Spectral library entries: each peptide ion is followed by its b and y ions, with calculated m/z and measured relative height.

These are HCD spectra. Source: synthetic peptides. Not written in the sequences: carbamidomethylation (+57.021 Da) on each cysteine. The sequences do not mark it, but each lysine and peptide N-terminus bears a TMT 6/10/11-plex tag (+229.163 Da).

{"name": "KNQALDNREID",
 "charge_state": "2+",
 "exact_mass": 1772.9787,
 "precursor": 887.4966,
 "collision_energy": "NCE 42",
 "masses": [134.04, 247.13, 507.33, 532.27, 564.84, 587.43, 594.29, 621.86, 646.32, 699.91, 701.47, 764.44, 829.53, 900.57, 945.46, 1013.65, 1128.68, 1187.57],
 "heights": [20, 40, 60, 80, 260, 170, 80, 80, 1000, 110, 110, 70, 120, 130, 60, 50, 250, 50],
 "ann": ["y1", "y2", "b5²⁺", "y4", "b6²⁺", "b1", "y10²⁺", "b7²⁺", "y5", "b8²⁺", "b2", "b9²⁺", "b3", "b4", "y8", "b5", "b6", "y10"]}

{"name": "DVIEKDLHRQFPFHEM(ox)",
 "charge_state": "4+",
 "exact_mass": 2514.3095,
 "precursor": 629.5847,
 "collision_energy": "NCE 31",
 "masses": [166.05, 295.10, 345.20, 432.15, 444.27, 522.31, 554.26, 557.35, 565.00, 579.84, 610.65, 636.38, 646.37, 676.28, 679.33, 686.39, 695.39, 704.91, 724.38, 741.08, 784.10, 1042.59],
 "heights": [230, 170, 40, 130, 20, 130, 20, 20, 70, 1000, 40, 40, 160, 70, 340, 350, 980, 40, 20, 580, 190, 50],
 "ann": ["y1", "y2", "b1", "y3", "b2", "b9³⁺", "y8²⁺", "b3", "b10³⁺", "b6²⁺", "y12³⁺", "b7²⁺", "b12³⁺", "y5", "y10²⁺", "b4", "b13³⁺", "b8²⁺", "y15³⁺", "b14³⁺", "b15³⁺", "b13²⁺"]}

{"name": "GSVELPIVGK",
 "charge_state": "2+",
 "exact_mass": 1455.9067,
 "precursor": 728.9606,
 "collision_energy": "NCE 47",
 "masses": [287.19, 374.22, 376.28, 433.30, 473.29, 532.37, 602.33, 645.45, 715.42, 742.50, 812.47, 855.59, 925.56],
 "heights": [190, 630, 150, 340, 420, 230, 1000, 40, 210, 160, 60, 10, 20],
 "ann": ["b1", "b2", "y1", "y2", "b3", "y3", "b4", "y4", "b5", "y5", "b6", "y6", "b7"]}

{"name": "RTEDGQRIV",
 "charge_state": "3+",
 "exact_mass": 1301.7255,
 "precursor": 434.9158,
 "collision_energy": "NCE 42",
 "masses": [118.09, 193.64, 231.17, 244.16, 308.68, 344.19, 366.20, 387.27, 394.71, 458.74, 459.24, 515.33, 572.35, 687.38, 731.39, 788.41, 816.42, 916.47, 917.47],
 "heights": [150, 180, 100, 100, 310, 90, 1000, 170, 400, 670, 330, 80, 870, 230, 70, 70, 60, 90, 130],
 "ann": ["y1", "b1²⁺", "y2", "b2²⁺", "b3²⁺", "y6²⁺", "b4²⁺", "y3", "b5²⁺", "b6²⁺", "y8²⁺", "y4", "y5", "y6", "b4", "b5", "y7", "b6", "y8"]}

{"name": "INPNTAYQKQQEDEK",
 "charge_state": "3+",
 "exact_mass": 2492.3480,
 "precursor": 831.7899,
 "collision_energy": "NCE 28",
 "masses": [343.25, 376.28, 457.30, 505.32, 744.93, 808.96, 995.03, 1019.04, 1076.06],
 "heights": [1000, 333, 1000, 1000, 333, 333, 1000, 667, 667],
 "ann": ["b1", "y1", "b2", "y2", "b9²⁺", "b10²⁺", "b13²⁺", "y13²⁺", "y14²⁺"]}

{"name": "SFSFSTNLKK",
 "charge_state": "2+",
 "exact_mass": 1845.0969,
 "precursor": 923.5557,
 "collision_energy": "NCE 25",
 "masses": [317.20, 376.28, 464.27, 551.30, 691.92, 698.37, 733.53, 735.92, 765.46, 785.40, 886.45, 1000.49, 1061.71, 1113.58, 1148.74, 1295.81, 1382.84, 1470.84],
 "heights": [230, 1000, 430, 290, 140, 450, 390, 840, 360, 230, 410, 280, 330, 520, 570, 230, 520, 550],
 "ann": ["b1", "y1", "b2", "b3", "y8²⁺", "b4", "y2", "b9²⁺", "y9²⁺", "b5", "b6", "b7", "y5", "b8", "y6", "y7", "y8", "b9"]}